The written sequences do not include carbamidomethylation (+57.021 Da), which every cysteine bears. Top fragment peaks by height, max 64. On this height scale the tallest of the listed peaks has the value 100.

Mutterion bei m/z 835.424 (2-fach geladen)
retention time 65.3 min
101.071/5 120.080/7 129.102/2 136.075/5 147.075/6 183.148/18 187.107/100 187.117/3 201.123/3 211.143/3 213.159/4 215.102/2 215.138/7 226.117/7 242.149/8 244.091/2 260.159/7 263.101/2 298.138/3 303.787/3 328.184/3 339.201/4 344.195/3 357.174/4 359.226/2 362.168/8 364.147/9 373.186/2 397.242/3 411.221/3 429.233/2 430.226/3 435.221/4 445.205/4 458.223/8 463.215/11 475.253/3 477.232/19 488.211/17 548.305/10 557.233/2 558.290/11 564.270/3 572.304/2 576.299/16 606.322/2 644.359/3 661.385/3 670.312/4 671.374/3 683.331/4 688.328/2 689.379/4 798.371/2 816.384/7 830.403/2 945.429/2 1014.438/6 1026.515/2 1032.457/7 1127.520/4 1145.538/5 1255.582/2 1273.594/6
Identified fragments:
y2	187.107
int(PQFD)	488.211
int(FDSI)	463.215
b2	242.149
b4	458.223
b9	1032.457
immonium F	120.080
b9-H2O	1014.438
b11	1273.594
immonium Q	101.071
b10	1145.538
b6	683.331
int(IQP)	339.201
b3	357.174
b10-H2O	1127.520
a4	430.226
y4	397.242
int(PQF)	373.186
int(PQFDSI)	688.328
b7	830.403
b8	945.429
b11-H2O	1255.582
Top candidate: IQDTPQFDSIQPIPA (almost certain)
Monoisotopic mass: 1668.8359 Da; Explained intensity: 50%; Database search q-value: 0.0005; Source protein: Amine oxidase (LOC116296883, A0A6P8HWT9); Position in protein: 355-369; Order not fixed by the main ion series: I1-Q2, P5-Q6, P12-I13, P14-A15

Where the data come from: Sample from Actinia fragacea. Experimental condition: extract: SDT buffer protein extract, trypsin digest. Protease for the digest: trypsin. Run on Q Exactive HF, fragmented with HCD.